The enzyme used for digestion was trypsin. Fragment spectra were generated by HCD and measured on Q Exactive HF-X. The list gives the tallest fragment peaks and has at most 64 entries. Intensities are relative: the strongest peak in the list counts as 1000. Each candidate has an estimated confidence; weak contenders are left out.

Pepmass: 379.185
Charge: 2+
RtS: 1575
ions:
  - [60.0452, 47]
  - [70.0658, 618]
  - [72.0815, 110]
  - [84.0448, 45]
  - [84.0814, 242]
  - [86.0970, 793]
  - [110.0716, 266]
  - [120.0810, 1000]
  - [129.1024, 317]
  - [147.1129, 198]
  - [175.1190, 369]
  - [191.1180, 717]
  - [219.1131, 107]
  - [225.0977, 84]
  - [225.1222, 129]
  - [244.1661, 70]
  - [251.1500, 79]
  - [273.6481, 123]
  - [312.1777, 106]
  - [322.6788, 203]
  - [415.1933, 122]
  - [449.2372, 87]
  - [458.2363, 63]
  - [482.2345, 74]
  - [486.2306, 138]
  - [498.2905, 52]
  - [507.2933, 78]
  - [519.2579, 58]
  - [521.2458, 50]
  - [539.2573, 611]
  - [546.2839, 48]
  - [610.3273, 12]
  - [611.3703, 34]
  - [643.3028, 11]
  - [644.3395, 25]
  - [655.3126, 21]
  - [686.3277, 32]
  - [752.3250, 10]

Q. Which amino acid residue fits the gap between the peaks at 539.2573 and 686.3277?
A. The gap amounts to 147.0704; the matching residue is phenylalanine (F) at residue mass 147.0684.

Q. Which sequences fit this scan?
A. AFGSGYR (0.95)

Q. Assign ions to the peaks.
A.
  60.0452 imm S
  120.0810 imm F
  175.1190 y1
  191.1180 a2
  219.1131 b2
  482.2345 y4
  521.2458 y5-H2O
  539.2573 y5
  686.3277 y6

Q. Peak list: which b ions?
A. b2.